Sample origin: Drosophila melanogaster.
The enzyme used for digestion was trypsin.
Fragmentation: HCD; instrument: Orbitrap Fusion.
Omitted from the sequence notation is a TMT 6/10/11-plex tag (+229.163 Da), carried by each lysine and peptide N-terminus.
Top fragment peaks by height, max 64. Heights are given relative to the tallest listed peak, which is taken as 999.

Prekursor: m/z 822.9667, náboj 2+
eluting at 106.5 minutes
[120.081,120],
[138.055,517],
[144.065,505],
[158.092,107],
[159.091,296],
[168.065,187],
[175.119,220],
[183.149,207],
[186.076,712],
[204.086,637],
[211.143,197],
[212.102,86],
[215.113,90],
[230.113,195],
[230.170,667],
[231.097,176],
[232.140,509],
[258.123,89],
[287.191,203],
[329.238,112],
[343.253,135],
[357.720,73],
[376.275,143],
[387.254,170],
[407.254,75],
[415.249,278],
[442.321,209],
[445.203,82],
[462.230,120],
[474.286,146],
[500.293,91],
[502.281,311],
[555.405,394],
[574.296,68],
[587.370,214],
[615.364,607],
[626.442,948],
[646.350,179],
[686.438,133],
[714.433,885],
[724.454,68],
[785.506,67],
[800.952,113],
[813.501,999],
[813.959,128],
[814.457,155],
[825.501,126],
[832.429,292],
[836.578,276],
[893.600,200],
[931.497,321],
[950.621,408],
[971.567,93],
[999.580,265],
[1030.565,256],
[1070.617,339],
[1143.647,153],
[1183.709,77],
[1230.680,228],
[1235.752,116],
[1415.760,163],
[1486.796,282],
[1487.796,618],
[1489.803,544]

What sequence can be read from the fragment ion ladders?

A precursor at m/z 822.9667 with charge 2+ means a neutral mass of 1643.919 Da.

y ions, from the C-terminus, starting at water plus a proton (19.018):
y1 175.119: +156.101 = R
y2 232.140: +57.021 = G
y4 462.230: +230.090 = a gap (could be E + T, or M + V, in either order)
y6 646.350: +184.120 = a gap (could be A + L/I, in either order)
y7 832.429: +186.079 = W
y8 931.497: +99.068 = V
y9 1030.565: +99.068 = V
y10 1143.647: +113.082 = L/I
y11 1230.680: +87.033 = S
Between the last y ion and the whole peptide (MH+): 414.25 = a gap (could be A + N, or G + Q, after taking off the terminal +229.16, in either order)

From a start of one proton (1.007), the b ions read from the N-terminal end:
b1 287.191: +286.184 = G with the terminal +229.16
b2 415.249: +128.058 = Q
b3 502.281: +87.032 = S
b4 615.364: +113.083 = L/I
b5 714.433: +99.069 = V
b6 813.501: +99.068 = V
b7 999.580: +186.079 = W
b8 1070.617: +71.037 = A
b9 1183.709: +113.092 = L/I

Reading, N- to C-terminus: GQSLVVWAL<230.090>GR (unresolved stretches are given as masses). Any L could be I.

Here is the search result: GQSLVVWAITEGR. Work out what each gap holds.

The gap of 230.090 is TE, calculated 230.090.
Whole peptide: calculated 1643.920 Da, measured 1643.919.

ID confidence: confident
Interpreted peaks: 158.092: y1-NH3, 159.091: imm W, 175.119: y1, 215.113: y2-NH3, 230.170: cleaved tag, 231.097: int. TE, 232.140: y2, 258.123: int. WA, 287.191: b1, 387.254: a2, 415.249: b2, 445.203: y4-NH3, 462.230: y4, 474.286: a3, 502.281: b3, 587.370: a4, 615.364: b4, 646.350: y6, 686.438: a5, 714.433: b5, 785.506: a6, 813.501: b6, 813.959: p-H2O++, 814.457: p-NH3++, 832.429: y7, 931.497: y8, 999.580: b7, 1030.565: y9, 1070.617: b8, 1143.647: y10, 1183.709: b9, 1230.680: y11